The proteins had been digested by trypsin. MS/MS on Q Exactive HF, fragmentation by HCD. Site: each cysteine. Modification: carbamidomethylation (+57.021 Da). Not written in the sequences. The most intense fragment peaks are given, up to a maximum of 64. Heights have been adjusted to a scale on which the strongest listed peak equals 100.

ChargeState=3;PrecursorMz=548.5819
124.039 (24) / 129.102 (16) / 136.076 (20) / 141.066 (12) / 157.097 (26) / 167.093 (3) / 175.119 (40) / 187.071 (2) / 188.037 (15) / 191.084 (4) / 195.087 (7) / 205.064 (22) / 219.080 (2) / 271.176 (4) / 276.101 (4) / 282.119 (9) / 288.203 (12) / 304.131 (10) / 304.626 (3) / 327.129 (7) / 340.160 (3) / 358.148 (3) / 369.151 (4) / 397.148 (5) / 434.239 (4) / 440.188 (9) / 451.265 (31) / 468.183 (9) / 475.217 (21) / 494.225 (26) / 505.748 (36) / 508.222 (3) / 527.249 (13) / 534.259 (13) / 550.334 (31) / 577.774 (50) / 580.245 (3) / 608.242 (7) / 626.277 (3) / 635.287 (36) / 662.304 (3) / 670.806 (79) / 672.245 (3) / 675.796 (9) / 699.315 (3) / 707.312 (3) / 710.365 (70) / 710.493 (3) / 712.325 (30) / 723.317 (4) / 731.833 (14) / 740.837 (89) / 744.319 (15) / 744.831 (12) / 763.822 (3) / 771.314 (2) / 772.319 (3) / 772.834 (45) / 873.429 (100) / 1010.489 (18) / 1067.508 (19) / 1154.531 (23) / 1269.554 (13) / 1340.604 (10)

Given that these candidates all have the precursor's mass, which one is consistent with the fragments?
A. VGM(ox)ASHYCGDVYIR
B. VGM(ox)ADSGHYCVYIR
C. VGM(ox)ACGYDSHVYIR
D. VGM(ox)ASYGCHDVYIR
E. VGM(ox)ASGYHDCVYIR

B, sequence VGM(ox)ADSGHYCVYIR. Matched b and y ions by option: 12 for A, 20 for B, 12 for C, 12 for D and 13 for E.

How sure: 0.99
Marked peaks:
y1	175.119
y2	288.203
y3	451.265
y4	550.334
y5	710.365
y6	873.429
y7	1010.489
y7++	505.748
y8	1067.508
y8++	534.259
y9	1154.531
y9++	577.774
y10++	635.287
y11	1340.604
y11++	670.806
y12++	744.319
y13++	772.834
b2	157.097
b3	304.131
b8	771.314
y2-NH3	271.176
y3-NH3	434.239
y10-H2O++	626.277
y12-CH4SO++	712.325
y13-CH4SO++	740.837
y13-H2O++	763.822
b8-CH4SO	707.312
a2	129.102
p-CH4SO+++	527.249
internal GH-CO	167.093
internal AD	187.071
internal M(ox)A-CO	191.084
internal GH	195.087
internal GM(ox)	205.064
internal M(ox)A	219.080
internal GM(ox)A	276.101
internal SGH	282.119
internal GHY	358.148
internal DSGH	397.148
Imm-Y	136.076